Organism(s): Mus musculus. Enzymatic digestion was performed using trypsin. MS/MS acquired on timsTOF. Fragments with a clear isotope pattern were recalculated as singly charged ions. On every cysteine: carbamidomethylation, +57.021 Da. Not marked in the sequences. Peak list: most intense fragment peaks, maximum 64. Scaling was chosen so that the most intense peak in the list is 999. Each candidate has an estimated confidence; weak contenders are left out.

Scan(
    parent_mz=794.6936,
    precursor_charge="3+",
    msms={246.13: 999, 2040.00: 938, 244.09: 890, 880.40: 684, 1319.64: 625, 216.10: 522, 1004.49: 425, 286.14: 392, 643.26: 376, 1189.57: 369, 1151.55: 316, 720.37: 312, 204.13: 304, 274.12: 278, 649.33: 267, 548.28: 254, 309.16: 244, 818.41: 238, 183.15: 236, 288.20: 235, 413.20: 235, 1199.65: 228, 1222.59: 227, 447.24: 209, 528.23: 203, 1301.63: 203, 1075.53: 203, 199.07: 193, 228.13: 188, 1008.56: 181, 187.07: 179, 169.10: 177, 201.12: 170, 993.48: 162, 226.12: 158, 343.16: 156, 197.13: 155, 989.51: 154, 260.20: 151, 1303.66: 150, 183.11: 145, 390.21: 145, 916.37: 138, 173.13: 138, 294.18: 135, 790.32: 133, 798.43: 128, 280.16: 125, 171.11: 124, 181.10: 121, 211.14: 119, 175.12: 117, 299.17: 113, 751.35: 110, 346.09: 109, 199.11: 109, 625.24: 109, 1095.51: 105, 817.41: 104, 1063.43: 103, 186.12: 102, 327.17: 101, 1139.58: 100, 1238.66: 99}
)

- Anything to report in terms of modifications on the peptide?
  No.

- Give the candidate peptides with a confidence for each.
  CLPTVDDDFPAGTLCATTGWGK
Assignment confidence: 99%

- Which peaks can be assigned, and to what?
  [(186.12, "y2-H2O"), (204.13, "y2"), (226.12, "int(PAG)"), (246.13, "a2"), (274.12, "b2"), (327.17, "int(PAGT)"), (346.09, "int(DDD)"), (390.21, "y3"), (413.20, "int(PTVD)"), (447.24, "y4"), (528.23, "int(PTVDD)"), (548.28, "y5"), (643.26, "int(PTVDDD)"), (649.33, "y6"), (720.37, "y7"), (880.40, "y8"), (916.37, "b8"), (993.48, "y9"), (1151.55, "y11"), (1222.59, "y12"), (1301.63, "y13-H2O"), (1319.64, "y13")]

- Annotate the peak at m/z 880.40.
  Assignment for m/z 880.40: y8, i.e. the last 8 residues (CATTGWGK), charge 1+.

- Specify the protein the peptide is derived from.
  Chymotrypsinogen B (Ctrb1, Q9CR35), residues 140 to 161.

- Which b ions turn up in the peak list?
  b2 and b8.

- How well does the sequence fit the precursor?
  The m/z should be 794.6962 in theory, so the error is -3.3 ppm.